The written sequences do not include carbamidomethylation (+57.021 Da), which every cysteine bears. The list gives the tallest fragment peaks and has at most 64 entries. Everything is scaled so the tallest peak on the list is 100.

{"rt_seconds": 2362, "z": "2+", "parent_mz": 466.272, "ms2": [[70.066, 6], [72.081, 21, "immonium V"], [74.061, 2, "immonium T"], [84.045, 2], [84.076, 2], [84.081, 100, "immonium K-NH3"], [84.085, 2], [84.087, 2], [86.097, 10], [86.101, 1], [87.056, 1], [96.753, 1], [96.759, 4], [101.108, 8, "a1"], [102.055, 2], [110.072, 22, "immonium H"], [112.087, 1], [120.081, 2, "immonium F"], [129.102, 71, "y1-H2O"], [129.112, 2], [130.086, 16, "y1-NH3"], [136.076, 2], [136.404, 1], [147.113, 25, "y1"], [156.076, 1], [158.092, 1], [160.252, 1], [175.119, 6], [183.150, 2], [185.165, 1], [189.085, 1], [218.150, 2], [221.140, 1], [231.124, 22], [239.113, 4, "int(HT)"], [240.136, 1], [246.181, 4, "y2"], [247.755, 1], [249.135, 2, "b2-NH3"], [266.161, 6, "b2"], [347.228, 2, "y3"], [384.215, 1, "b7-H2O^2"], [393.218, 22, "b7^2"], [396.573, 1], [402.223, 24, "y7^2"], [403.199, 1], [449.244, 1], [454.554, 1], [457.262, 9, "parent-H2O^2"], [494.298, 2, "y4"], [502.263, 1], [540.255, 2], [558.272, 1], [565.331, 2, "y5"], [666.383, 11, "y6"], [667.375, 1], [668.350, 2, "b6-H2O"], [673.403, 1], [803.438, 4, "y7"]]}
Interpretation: KHTAFTVK
Match confidence: near certain, 99%
Mods: none
Elemental formula: C43H70N12O11
Matched intensity: 79%
Precursor neutral mass: 930.529 Da
Stretches of unproven order: none

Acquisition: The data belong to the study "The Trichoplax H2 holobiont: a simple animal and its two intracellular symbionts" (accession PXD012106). Source organism: Trichoplax sp. H2. Proteins were cut into peptides with trypsin. The instrument was Q Exactive, and the fragmentation method was HCD.